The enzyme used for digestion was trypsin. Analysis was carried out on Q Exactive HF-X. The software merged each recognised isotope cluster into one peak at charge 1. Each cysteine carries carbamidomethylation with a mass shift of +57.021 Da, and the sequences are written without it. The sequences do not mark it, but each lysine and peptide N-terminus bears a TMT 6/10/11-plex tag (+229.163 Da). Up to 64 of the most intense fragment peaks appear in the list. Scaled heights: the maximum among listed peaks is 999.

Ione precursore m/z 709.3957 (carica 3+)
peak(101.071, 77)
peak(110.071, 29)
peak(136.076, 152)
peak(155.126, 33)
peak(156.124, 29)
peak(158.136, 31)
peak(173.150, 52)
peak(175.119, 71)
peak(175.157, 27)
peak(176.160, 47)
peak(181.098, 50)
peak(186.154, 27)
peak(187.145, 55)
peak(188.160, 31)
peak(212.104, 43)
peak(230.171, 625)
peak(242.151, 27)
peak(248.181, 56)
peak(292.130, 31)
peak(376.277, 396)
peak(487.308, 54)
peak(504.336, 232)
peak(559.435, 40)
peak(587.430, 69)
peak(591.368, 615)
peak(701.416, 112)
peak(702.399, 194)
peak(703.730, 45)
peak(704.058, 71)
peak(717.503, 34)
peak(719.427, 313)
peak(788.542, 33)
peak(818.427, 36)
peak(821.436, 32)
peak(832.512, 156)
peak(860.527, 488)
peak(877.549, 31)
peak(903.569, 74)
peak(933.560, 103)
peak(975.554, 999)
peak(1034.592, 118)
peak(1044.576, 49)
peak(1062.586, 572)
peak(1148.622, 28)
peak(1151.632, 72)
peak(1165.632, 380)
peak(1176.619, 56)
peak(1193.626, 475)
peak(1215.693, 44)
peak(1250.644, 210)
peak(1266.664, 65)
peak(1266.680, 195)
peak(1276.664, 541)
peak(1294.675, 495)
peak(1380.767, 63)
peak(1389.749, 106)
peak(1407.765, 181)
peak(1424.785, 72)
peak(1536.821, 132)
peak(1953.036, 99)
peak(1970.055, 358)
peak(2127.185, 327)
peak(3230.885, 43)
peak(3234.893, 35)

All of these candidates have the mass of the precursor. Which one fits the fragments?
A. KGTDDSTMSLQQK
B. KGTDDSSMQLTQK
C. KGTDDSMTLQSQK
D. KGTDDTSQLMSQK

C, that is, KGTDDSMTLQSQK. Matched b and y ion counts: 10 for A, 8 for B, 15 for C and 8 for D.

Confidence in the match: 99%
Peak identities: Q immonium = 101.071; cleaved tag = 230.171; internal LQ = 242.151; y1 = 376.277; y2-NH3 = 487.308; y2 = 504.336; a1 = 559.435; b1 = 587.430; y3 = 591.368; y4-H2O = 701.416; y4-NH3 = 702.399; a3 = 717.503; y4 = 719.427; y5 = 832.512; b4 = 860.527; y6 = 933.560; b5 = 975.554; a6 = 1034.592; b6-H2O = 1044.576; b6 = 1062.586; y8 = 1151.632; a7 = 1165.632; b7 = 1193.626; y9 = 1266.664; a8 = 1266.680; b8-H2O = 1276.664; b8 = 1294.675; b9-H2O = 1389.749; b9 = 1407.765